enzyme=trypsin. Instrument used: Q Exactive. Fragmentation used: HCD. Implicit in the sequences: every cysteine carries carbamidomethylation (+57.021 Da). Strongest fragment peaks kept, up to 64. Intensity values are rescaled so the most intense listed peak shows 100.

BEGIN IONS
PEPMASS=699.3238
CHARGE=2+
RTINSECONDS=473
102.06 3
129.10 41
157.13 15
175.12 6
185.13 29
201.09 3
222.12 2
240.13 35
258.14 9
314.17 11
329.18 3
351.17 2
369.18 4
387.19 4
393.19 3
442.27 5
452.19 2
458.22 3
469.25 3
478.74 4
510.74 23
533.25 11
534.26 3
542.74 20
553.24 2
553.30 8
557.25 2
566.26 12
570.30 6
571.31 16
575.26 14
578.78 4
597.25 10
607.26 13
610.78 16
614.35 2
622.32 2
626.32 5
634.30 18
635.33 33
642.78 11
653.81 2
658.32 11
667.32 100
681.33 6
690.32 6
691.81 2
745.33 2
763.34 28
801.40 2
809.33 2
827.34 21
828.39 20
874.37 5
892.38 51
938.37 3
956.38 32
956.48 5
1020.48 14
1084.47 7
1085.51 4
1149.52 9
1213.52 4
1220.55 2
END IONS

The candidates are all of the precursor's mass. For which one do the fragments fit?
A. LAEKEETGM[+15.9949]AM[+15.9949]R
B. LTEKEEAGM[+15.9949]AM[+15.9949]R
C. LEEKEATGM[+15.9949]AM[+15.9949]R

It's A: LAEKEETGM[+15.9949]AM[+15.9949]R. For the b and y ions, the match counts are 15 for A, 5 for B and 5 for C.

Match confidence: 99%
Marked peaks: {"y1+": 175.12, "y3+": 393.19, "y5+": 597.25, "y7+": 827.34, "y8+": 956.38, "y9+": 1084.47, "y9++": 542.74, "y10+": 1213.52, "y10++": 607.26, "y11++": 642.78, "b2+": 185.13, "b3+": 314.17, "b4+": 442.27, "b5+": 571.31, "b7+": 801.40, "y5-CH4SO+": 533.25, "y6-CH4SO+": 634.30, "y7-CH4SO+": 763.34, "y7-H2O+": 809.33, "y8-CH4SO+": 892.38, "y8-H2O+": 938.37, "y9-CH4SO+": 1020.48, "y9-CH4SO++": 510.74, "y10-CH4SO+": 1149.52, "y10-CH4SO++": 575.26, "y11-CH4SO+": 1220.55, "y11-CH4SO++": 610.78, "b5-H2O+": 553.30, "a2+": 157.13, "prec-CH4SO++": 667.32, "prec-H2O++": 690.32, "int. AEK": 329.18, "int. EKE-H2O": 369.18, "int. EKE": 387.19, "int. AEKE": 458.22, "Imm-E": 102.06}